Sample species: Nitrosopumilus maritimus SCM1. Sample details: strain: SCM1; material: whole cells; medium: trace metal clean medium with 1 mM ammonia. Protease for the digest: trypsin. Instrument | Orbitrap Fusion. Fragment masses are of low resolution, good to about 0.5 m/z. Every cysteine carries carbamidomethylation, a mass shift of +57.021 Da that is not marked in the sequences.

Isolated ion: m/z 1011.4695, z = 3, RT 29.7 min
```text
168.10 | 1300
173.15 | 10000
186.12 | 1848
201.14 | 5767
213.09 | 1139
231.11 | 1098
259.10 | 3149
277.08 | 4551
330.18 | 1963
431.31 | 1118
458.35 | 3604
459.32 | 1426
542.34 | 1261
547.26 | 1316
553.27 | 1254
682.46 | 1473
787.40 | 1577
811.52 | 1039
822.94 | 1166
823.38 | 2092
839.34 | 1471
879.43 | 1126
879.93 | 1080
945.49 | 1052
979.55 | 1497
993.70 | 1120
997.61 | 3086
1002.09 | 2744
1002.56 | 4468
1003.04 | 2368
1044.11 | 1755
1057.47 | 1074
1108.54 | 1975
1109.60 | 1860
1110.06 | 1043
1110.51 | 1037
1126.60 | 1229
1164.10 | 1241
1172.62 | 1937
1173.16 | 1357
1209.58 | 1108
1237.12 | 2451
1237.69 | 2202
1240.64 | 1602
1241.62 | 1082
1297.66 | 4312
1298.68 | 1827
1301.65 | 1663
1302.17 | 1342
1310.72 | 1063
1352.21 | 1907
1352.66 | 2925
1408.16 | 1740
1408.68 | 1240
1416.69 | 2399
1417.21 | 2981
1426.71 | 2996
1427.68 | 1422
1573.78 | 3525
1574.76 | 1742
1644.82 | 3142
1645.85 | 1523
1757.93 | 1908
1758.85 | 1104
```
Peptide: TVETEEQEESILAFEGNEGEESHPTIK
Est. probability: 99%
Modified residues: none | Elemental formula: C128H198N32O53 | Calculated monoisotopic mass: 3031.3782 Da | Backbone bonds with an ion: 17 of 26 | From protein: Transcription termination factor Tfs (Nmar_1756, A9A2X5) | Protein positions: 37-63 | Residues whose order the peaks leave open: T1-V2, Q7-E8, E9-I11, G19-E20, S22-H23, P24-K27
Annotation:
```text
168.10 | 1300 = unknown
173.15 | 10000 = a2
186.12 | 1848 = unknown
201.14 | 5767 = b2
213.09 | 1139 = unknown
231.11 | 1098 = unknown
259.10 | 3149 = unknown
277.08 | 4551 = unknown
330.18 | 1963 = b3
431.31 | 1118 = b4
458.35 | 3604 = y4
459.32 | 1426 = y4 13C
542.34 | 1261 = b5-H2O
547.26 | 1316 = unknown
553.27 | 1254 = unknown
682.46 | 1473 = y6
787.40 | 1577 = y14^2
811.52 | 1039 = y7
822.94 | 1166 = y15^2
823.38 | 2092 = unknown
839.34 | 1471 = unknown
879.43 | 1126 = y16^2
879.93 | 1080 = unknown
945.49 | 1052 = unknown
979.55 | 1497 = y18^2 or y9-H2O
993.70 | 1120 = unknown
997.61 | 3086 = y9
1002.09 | 2744 = unknown
1002.56 | 4468 = unknown
1003.04 | 2368 = unknown
1044.11 | 1755 = y19^2
1057.47 | 1074 = b9-H2O
1108.54 | 1975 = y20^2 or y10-H2O
1109.60 | 1860 = unknown
1110.06 | 1043 = unknown
1110.51 | 1037 = unknown
1126.60 | 1229 = y10
1164.10 | 1241 = unknown
1172.62 | 1937 = y21^2
1173.16 | 1357 = unknown
1209.58 | 1108 = unknown
1237.12 | 2451 = y22^2
1237.69 | 2202 = unknown
1240.64 | 1602 = y11
1241.62 | 1082 = y11 13C
1297.66 | 4312 = y12
1298.68 | 1827 = y12 13C
1301.65 | 1663 = y23^2
1302.17 | 1342 = unknown
1310.72 | 1063 = unknown
1352.21 | 1907 = y24^2
1352.66 | 2925 = unknown
1408.16 | 1740 = unknown
1408.68 | 1240 = unknown
1416.69 | 2399 = y25^2
1417.21 | 2981 = unknown
1426.71 | 2996 = y13
1427.68 | 1422 = y13 13C
1573.78 | 3525 = y14
1574.76 | 1742 = y14 13C
1644.82 | 3142 = y15
1645.85 | 1523 = y15 13C
1757.93 | 1908 = y16
1758.85 | 1104 = y16 13C
```